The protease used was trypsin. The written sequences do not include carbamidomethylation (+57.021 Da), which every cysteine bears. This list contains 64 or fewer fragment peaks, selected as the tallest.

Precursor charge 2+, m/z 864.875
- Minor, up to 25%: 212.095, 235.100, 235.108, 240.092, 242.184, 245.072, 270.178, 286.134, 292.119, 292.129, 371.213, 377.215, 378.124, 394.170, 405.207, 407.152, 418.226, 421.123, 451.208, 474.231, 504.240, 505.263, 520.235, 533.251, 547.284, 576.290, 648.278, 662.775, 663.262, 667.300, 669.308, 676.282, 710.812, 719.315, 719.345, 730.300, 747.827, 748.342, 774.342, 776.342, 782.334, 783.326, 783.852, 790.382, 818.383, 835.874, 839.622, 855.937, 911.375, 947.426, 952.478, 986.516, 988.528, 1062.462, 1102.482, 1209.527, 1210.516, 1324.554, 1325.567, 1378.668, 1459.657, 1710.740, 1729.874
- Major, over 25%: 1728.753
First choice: YAGIDFDEVADDEAAK
Confidence: secure
Modifications: none
Chemical formula: C75H109N17O30
Calculated monoisotopic mass: 1727.7526 Da
Cleavages seen: 11 of 15
Stretches of unproven order: Y1-A2, E13-K16
Labelled peaks:
235.108 → b2
292.129 → b3
377.215 → a4
378.124 → int. DFD
405.207 → b4
418.226 → y4
520.235 → b5
533.251 → y5
648.278 → y6
662.775 → y12^2
667.300 → b6
710.812 → y13-NH3^2
719.315 → y7
747.827 → y14^2
774.342 → y15-H2O^2
782.334 → b7
818.383 → y8
911.375 → b8
947.426 → y9
1062.462 → y10
1209.527 → y11
1324.554 → y12
1728.753 → precursor